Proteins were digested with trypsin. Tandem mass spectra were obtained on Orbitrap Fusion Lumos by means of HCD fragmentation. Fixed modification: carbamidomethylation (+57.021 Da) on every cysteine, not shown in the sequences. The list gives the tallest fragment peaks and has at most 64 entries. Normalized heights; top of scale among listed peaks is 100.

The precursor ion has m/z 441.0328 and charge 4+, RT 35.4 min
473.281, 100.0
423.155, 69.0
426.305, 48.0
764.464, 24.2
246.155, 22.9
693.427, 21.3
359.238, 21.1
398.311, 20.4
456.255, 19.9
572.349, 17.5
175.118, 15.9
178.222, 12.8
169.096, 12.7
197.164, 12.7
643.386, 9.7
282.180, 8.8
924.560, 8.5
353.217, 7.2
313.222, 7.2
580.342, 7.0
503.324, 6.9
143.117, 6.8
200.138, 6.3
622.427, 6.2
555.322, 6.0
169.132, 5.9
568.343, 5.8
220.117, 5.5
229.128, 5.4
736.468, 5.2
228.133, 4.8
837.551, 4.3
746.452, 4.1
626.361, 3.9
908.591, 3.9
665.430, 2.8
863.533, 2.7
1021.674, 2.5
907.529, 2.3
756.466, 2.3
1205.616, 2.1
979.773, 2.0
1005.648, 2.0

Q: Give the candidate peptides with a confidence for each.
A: KIAIPVSKPAIAVNLAR, 0.99

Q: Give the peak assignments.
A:
m/z 175.118: y1 +R
m/z 246.155: y2 +A
m/z 359.238: y3 +L
m/z 473.281: y4 +N
m/z 572.349: y5 +V
m/z 643.386: y6 +A
m/z 756.466: y7 +I
m/z 924.560: y9 +PA
m/z 313.222: b3 +KIA
m/z 426.305: b4 +I
m/z 622.427: b6 +PV
m/z 837.551: b8 +SK
m/z 1005.648: b10 +PA
m/z 503.324: b10^2
m/z 229.128: y2-17
m/z 456.255: y4-17
m/z 555.322: y5-17
m/z 626.361: y6-17
m/z 907.529: y9-17
m/z 693.427: b14-17^2
m/z 398.311: a4
m/z 169.096: int(PA)
m/z 200.138: int(NL-28)
m/z 228.133: int(NL)
m/z 282.180: int(AIP)
m/z 353.217: int(PAIA)
m/z 580.342: int(PVSKPA)

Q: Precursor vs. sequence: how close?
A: The mass error is -0.9 ppm, as the calculated m/z is 441.0332.

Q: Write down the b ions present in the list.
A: b3, b4, b6, b8 and b10.